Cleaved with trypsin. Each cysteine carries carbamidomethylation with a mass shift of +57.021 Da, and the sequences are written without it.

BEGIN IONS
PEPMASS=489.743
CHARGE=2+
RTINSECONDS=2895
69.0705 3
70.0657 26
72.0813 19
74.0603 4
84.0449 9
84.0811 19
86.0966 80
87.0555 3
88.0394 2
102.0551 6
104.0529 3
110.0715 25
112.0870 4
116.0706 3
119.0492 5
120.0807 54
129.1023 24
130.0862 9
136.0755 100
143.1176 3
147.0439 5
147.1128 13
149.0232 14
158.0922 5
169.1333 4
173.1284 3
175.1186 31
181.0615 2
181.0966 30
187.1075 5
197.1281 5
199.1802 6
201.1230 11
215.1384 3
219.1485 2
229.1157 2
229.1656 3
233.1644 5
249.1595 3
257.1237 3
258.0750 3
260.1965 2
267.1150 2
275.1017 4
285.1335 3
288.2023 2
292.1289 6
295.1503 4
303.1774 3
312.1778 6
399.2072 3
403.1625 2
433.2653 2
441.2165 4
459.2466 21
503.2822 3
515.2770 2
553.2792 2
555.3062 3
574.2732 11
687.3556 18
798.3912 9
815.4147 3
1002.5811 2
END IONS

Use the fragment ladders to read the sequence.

Precursor record: m/z 489.743 | charge 2+ | neutral mass 977.471 Da.

y ladder (C-terminus first), start = water + proton (19.018):
y1 175.1186: +156.1008 = R
y2 312.1778: +137.0592 = H
y3 459.2466: +147.0688 = F
y4 574.2732: +115.0266 = D
y5 687.3556: +113.0824 = L/I
y6 815.4147: +128.0591 = Q
What is left from the last y ion to MH+: 163.06 = Y

The match is YQLDFHR (calculated mass 977.472 Da). Note that the steps do not separate L from I.

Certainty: 99%
Explained peaks:
175.1186 y1 +R
312.1778 y2 +H
459.2466 y3 +F
574.2732 y4 +D
687.3556 y5 +L
815.4147 y6 +Q
292.1289 b2 +YQ
158.0922 y1-NH3
295.1503 y2-NH3
798.3912 y6-NH3
399.2072 y6-H2O++
275.1017 b2-NH3
285.1335 internal FH
84.0449 Q-NH3 immonium
86.0966 L/I immonium
88.0394 D immonium
110.0715 H immonium
112.0870 R-NH3 immonium
120.0807 F immonium
136.0755 Y immonium